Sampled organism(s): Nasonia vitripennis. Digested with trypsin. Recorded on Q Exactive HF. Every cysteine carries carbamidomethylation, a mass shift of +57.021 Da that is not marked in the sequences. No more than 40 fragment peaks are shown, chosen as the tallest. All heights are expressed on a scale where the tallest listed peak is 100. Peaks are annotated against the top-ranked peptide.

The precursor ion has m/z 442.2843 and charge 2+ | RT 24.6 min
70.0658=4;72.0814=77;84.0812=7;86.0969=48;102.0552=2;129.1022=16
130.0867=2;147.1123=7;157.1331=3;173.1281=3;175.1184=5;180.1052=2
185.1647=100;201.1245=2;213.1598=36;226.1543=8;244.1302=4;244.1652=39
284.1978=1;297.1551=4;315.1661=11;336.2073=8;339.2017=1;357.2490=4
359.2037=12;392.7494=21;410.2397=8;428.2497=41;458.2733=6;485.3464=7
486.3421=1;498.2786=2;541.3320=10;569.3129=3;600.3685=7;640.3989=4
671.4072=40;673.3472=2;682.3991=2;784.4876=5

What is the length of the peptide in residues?
8 amino acid residues.

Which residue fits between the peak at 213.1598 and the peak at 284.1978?
Gap 71.0380: alanine (A), residue mass 71.0371.

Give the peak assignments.
- y1 +K, 147.1123
- y2 +P, 244.1652
- y3 +I, 357.2490
- y4 +K, 485.3464
- y5 +D, 600.3685
- y6 +A, 671.4072
- y6++, 336.2073
- y7 +L, 784.4876
- y7++, 392.7494
- b2 +VL, 213.1598
- b3 +A, 284.1978
- b6 +DKI, 640.3989
- y1-H2O, 129.1022
- y1-NH3, 130.0867
- y2-H2O, 226.1543
- a2, 185.1647
- DK internal, 244.1302
- ADK internal, 315.1661
- LADK internal, 428.2497
- imm. P, 70.0658
- imm. V, 72.0814
- imm. K-NH3, 84.0812
- imm. L/I, 86.0969

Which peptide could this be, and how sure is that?
VLADKIPK - 0.99

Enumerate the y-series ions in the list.
y1, y2, y3, y4, y5, y6 and y7.

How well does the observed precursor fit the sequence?
The theoretical m/z is 442.2842, which gives an error of +0.2 ppm.